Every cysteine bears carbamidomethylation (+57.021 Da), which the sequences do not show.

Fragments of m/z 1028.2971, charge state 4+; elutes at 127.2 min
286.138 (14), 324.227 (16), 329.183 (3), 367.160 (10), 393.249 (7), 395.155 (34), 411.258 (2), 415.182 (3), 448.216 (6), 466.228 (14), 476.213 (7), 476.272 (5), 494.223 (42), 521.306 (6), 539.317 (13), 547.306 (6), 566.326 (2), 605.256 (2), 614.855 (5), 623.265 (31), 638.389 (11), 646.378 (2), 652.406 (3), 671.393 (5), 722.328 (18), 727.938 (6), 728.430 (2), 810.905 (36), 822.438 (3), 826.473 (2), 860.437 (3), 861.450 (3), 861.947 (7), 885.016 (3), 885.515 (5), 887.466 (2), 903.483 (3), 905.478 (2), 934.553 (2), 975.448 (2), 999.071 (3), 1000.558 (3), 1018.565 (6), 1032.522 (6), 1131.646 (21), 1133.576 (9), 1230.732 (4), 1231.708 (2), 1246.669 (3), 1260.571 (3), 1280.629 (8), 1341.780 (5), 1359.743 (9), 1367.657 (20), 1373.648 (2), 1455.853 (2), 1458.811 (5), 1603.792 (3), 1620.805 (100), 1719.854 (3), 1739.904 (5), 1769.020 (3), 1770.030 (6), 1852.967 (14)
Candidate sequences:
  [-17.0265]-QPGEVEVPVIGGHSGVTILPLLSQVPGVSFTEQEVADLTK	0.90
Elemental formula: C185H297N45O60
Matched intensity: 76%
Backbone bonds with an ion: 16 of 39
Taxon: Escherichia coli
Neutral mass: 4109.159 Da
Residues the ladder does not order: Q1-E4, P8-I18, P20-Q24, P26-V28, Q33-E34, D37-K40
Labelled peaks: internal-GEV (286.138); internal-ILP (324.227); internal-LSQ (329.183); a4 (367.160); b4 (395.155); internal-PLLS (411.258); internal-GEVE (415.182); a5 (466.228); b5-H2O (476.213); y4 (476.272); b5 (494.223); internal-PLLSQ (539.317); y5 (547.306); b6-H2O (605.256); b6 (623.265); internal-PLLSQV (638.389); y6 (646.378); b7 (722.328); y15^2+ (810.905); y16^2+ (860.437); b18-H2O^2+ (861.450); b18-NH3^2+ (861.947); y8 (903.483); y9 (1032.522); y10 (1133.576); y11 (1280.629); y12 (1367.657); y15-NH3 (1603.792); y15 (1620.805); y16 (1719.854); b18 (1739.904); b19 (1852.967)

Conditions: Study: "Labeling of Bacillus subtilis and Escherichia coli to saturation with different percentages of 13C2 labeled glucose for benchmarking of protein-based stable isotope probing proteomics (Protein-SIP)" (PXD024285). Organisms in this study: Escherichia coli and Bacillus subtilis subsp. subtilis 6051-HGW. Sample details: strain: K12; material: cells; medium: M9 minimal medium with glucose; treatment: glucose-2-13C labeling; dose: 0% 13C2 glucose (natural abundance). The peptides result from digestion with trypsin. Instrument and fragmentation method: Q Exactive Plus, HCD.